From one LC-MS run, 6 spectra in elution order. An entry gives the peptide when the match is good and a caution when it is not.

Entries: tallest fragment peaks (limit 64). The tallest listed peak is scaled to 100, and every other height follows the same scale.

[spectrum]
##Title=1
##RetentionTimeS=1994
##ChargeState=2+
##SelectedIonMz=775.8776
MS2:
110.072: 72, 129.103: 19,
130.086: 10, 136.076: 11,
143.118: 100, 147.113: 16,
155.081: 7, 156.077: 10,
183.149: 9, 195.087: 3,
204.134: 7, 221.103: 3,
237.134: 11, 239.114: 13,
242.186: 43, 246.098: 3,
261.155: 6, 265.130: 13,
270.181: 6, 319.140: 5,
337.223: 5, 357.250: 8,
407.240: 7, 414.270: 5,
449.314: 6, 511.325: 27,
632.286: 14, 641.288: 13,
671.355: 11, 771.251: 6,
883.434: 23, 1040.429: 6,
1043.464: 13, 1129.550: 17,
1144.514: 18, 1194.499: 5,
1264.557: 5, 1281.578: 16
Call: [+57.0215]-IVHTC[+57.0215]PDC[+57.0215]PGPIK (fair)
Precursor neutral mass: 1549.741 Da
Assigned peaks: 110.072 [imm H], 129.103 [y1-H2O], 130.086 [y1-NH3], 143.118 [a1], 147.113 [y1], 155.081 [int. PG], 221.103 [int. HT-H2O], 237.134 [int. VH], 239.114 [int. HT], 242.186 [a2], 270.181 [b2], 357.250 [y3], 407.240 [b3], 414.270 [y4], 511.325 [y5], 632.286 [y11-H2O^2], 641.288 [y11^2], 671.355 [y6], 883.434 [y8], 1040.429 [b8], 1043.464 [y9], 1144.514 [y10], 1194.499 [b10], 1281.578 [y11]

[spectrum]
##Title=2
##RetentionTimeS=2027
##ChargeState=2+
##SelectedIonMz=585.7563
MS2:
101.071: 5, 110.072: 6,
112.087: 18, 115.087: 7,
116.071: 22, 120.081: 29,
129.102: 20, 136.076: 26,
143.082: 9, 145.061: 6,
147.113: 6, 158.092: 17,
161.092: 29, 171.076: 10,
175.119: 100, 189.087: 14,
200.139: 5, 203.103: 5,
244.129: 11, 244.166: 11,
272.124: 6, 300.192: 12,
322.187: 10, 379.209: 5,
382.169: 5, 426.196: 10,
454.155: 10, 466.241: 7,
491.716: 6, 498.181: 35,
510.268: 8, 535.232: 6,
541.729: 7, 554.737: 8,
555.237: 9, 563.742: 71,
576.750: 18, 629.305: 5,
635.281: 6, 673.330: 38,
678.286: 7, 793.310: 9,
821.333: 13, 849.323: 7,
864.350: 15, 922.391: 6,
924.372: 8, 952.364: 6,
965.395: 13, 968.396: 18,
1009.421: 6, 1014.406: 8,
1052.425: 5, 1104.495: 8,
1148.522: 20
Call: TSTADYSTFR plus a sodium ion in place of a proton (+21.982 Da), site not determined (good)
Protein's organism: Equus caballus | Precursor neutral mass: 1169.498 Da
Assigned peaks: 112.087 [imm R-NH3], 120.081 [imm F], 136.076 [imm Y], 158.092 [y1-NH3], 161.092 [a2], 171.076 [b2-H2O], 175.119 [y1], 189.087 [b2], 272.124 [b3-H2O], 322.187 [y2], 491.716 [y8^2], 498.181 [b5], 510.268 [y4], 535.232 [y9^2], 576.750 [precursor-H2O^2], 673.330 [y5], 793.310 [y6-NH3], 821.333 [a8], 849.323 [b8], 864.350 [y7-NH3], 965.395 [y8-NH3], 1052.425 [y9-NH3]

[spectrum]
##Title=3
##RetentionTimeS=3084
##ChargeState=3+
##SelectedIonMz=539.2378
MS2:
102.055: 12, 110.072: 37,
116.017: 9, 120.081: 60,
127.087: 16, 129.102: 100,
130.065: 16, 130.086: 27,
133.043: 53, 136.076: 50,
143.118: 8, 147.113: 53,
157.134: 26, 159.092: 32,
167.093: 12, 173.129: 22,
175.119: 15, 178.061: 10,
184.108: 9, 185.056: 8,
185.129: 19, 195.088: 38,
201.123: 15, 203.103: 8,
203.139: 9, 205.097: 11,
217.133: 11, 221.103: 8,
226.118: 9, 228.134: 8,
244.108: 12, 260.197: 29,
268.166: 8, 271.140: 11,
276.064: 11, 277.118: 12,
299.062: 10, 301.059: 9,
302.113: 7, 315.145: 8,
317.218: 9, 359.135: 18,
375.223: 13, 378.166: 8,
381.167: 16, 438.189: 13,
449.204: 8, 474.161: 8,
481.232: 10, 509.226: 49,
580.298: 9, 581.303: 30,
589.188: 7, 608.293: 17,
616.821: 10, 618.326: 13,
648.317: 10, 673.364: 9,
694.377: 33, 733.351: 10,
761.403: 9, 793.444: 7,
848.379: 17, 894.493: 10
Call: GHWGAVC[+57.0215]DDGWDIK (firm)
Bond coverage: 11 of 13 | Protein's organism: Equus caballus | Precursor neutral mass: 1614.692 Da | Specificity: one end was not made by the enzyme
Assigned peaks: 110.072 [imm H], 129.102 [y1-H2O], 130.086 [y1-NH3], 133.043 [imm C(cam)], 147.113 [y1], 159.092 [imm W], 167.093 [a2], 195.088 [b2], 228.134 [int. GAV], 260.197 [y2], 315.145 [int. WGA], 359.135 [int. DGW], 375.223 [y3], 381.167 [b3], 438.189 [b4], 474.161 [int. DDGW], 481.232 [a5], 509.226 [b5], 580.298 [a6], 608.293 [b6], 618.326 [y5], 733.351 [y6], 848.379 [y7]

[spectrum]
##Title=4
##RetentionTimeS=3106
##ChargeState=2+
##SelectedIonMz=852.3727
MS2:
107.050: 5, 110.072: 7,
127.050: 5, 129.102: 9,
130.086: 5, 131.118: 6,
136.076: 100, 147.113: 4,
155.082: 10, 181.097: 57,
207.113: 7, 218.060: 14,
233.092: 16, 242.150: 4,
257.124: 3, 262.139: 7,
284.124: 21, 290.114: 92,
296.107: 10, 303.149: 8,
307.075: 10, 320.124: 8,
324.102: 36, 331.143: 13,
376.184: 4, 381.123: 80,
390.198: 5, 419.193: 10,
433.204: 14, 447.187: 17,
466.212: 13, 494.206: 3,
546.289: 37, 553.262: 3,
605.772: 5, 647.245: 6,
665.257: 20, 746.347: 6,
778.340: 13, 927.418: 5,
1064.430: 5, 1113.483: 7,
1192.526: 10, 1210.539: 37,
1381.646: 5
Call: YC[+57.0215]GLPGEYW[+31.9898]LGNDK (good)
Bond coverage: 10 of 13 | Protein's organism: Equus caballus | Precursor neutral mass: 1702.731 Da
Assigned peaks: 129.102 [y1-H2O], 130.086 [y1-NH3], 136.076 [imm Y], 147.113 [y1], 155.082 [int. PG], 218.060 [int. C[+57.0215]G], 262.139 [y2], 284.124 [int. PGE], 296.107 [a2], 324.102 [b2], 331.143 [int. C[+57.0215]GL], 376.184 [y3], 381.123 [b3], 433.204 [y4], 447.187 [int. PGEY], 466.212 [a4], 494.206 [b4], 546.289 [y5], 605.772 [y10^2], 665.257 [int. PGEYW[+31.9898]], 746.347 [y6-H2O], 778.340 [int. PGEYW[+31.9898]L], 927.418 [y7], 1113.483 [y9], 1192.526 [y10-H2O], 1210.539 [y10]

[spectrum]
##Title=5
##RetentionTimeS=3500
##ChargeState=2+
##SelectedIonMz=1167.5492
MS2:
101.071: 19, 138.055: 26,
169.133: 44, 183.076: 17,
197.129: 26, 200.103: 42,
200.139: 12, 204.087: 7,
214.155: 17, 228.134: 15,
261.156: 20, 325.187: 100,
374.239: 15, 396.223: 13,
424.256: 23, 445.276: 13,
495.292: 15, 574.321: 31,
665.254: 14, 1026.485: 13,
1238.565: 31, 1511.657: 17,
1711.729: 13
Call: AQPVQVAEGSEPDSFW[+31.9898]EALGGK (tentative)
Precursor neutral mass: 2333.084 Da
Assigned peaks: 101.071 [imm Q], 169.133 [int. PV-CO], 183.076 [b2-NH3], 197.129 [int. PV], 200.103 [b2], 200.139 [int. VQ-CO], 228.134 [int. VQ], 261.156 [y3], 325.187 [int. QPV], 374.239 [y4], 396.223 [b4], 424.256 [int. PVQV], 445.276 [y5], 495.292 [int. PVQVA], 574.321 [y6], 665.254 [int. PDSFW[+31.9898]], 1026.485 [y9], 1238.565 [y11], 1511.657 [y14], 1711.729 [y16]

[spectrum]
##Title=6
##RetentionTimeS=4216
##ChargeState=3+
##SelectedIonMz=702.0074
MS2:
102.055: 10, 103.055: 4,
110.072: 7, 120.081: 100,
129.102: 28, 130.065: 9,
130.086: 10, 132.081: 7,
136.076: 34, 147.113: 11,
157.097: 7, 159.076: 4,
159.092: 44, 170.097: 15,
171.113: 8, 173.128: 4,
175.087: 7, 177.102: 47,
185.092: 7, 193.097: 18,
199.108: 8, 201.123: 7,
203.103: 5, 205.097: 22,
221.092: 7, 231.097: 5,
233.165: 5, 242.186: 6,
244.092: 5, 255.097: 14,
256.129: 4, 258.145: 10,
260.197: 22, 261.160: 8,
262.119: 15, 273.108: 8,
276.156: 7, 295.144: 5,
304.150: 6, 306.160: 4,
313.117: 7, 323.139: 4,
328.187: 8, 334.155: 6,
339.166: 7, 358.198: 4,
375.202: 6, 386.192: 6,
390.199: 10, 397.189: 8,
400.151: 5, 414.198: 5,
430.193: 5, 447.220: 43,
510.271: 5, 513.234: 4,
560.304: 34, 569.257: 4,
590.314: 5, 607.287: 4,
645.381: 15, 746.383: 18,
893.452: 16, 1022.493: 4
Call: GFGYLSPTGTTEFWLGNEK (firm)
Bond coverage: 10 of 18 | Protein's organism: Equus caballus | Precursor neutral mass: 2103.000 Da | Specificity: one end was not made by the enzyme
Assigned peaks: 102.055 [imm E], 120.081 [imm F], 129.102 [y1-H2O], 130.086 [y1-NH3], 136.076 [imm Y], 147.113 [y1], 157.097 [int. SP-CO], 159.076 [int. TG], 159.092 [imm W], 171.113 [int. LG], 173.128 [int. LS-CO], 177.102 [a2], 185.092 [int. SP], 193.097 [int. GY-CO], 199.108 [int. PT], 201.123 [int. LS], 203.103 [int. TT], 205.097 [b2], 221.092 [int. GY], 231.097 [int. TE], 244.092 [int. NE], 256.129 [int. PTG], 258.145 [y2-H2O], 262.119 [b3], 276.156 [y2], 306.160 [int. FW-CO], 334.155 [int. FW], 390.199 [y3], 414.198 [int. LGNE], 430.193 [y4-NH3], 447.220 [y4], 560.304 [y5], 607.287 [b6-H2O], 746.383 [y6], 893.452 [y7], 1022.493 [y8]

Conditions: Sample: Equus caballus. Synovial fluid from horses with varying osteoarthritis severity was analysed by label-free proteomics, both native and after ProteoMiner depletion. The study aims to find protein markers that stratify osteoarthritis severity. Sample details: material: synovial fluid; extract: ProteoMiner depleted. Digestion: trypsin. The mass spectrometer was Q Exactive.